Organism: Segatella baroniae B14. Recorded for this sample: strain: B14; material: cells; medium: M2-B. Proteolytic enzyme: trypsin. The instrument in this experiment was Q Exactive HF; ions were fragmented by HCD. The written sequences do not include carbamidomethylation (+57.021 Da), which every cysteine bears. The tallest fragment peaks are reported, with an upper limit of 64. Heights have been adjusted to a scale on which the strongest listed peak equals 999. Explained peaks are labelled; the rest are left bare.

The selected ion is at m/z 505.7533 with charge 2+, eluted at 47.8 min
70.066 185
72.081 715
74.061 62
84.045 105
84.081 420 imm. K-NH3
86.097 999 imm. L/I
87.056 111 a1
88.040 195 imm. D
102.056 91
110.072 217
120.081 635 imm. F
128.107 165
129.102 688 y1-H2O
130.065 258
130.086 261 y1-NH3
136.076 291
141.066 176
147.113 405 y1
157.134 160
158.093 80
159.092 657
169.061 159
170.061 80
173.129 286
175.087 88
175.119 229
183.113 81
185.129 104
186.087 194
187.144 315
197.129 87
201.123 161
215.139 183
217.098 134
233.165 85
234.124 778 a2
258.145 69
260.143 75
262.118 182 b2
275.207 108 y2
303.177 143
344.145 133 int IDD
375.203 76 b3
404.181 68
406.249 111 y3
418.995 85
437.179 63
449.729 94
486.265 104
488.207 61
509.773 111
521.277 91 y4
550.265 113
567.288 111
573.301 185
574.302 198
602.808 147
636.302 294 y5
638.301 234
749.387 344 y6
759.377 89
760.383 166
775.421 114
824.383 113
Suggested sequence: NFIDDMKK - very high
PTMs: none
Error: +1.8 ppm
Matched intensity: 43%
Protein match: DNA-binding protein HU (hup, D8DYP7)
Residues: 85-92